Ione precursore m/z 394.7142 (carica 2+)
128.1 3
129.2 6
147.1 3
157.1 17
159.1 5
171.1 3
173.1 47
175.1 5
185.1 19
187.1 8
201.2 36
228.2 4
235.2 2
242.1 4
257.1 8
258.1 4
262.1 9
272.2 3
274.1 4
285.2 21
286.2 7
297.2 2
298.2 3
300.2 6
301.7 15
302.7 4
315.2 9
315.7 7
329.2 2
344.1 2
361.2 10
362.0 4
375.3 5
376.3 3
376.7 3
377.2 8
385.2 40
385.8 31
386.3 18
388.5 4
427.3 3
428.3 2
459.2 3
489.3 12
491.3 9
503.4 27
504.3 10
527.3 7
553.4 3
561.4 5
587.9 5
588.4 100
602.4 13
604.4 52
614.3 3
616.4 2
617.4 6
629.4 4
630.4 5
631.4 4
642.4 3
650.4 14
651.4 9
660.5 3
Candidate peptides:
1) AEVQSVR (confidence 60%)
2) AEGGVLSR (confidence 10%)
3) GEIQVSR (confidence 10%)
4) other (confidence 20%)
Peaks accounted for (top candidate): 175.1 y1, 274.1 y2, 361.2 y3, 489.3 y4, 588.4 y5, 201.2 b2, 300.2 b3, 614.3 b6, 157.1 y1-18, 257.1 y2-17, 173.1 a2, 272.2 a3, 385.2 parent-18^2

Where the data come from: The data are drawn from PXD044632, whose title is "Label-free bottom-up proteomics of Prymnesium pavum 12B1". This one is from Prymnesium parvum. The sample: strain: 12B1; material: lyophilized cell pellet; extract: tryptic peptides (urea/SDS lysate). Proteins were subjected to digestion with trypsin. How were the spectra acquired? On Orbitrap Fusion, using CID. Fragment tolerance: 0.5 m/z.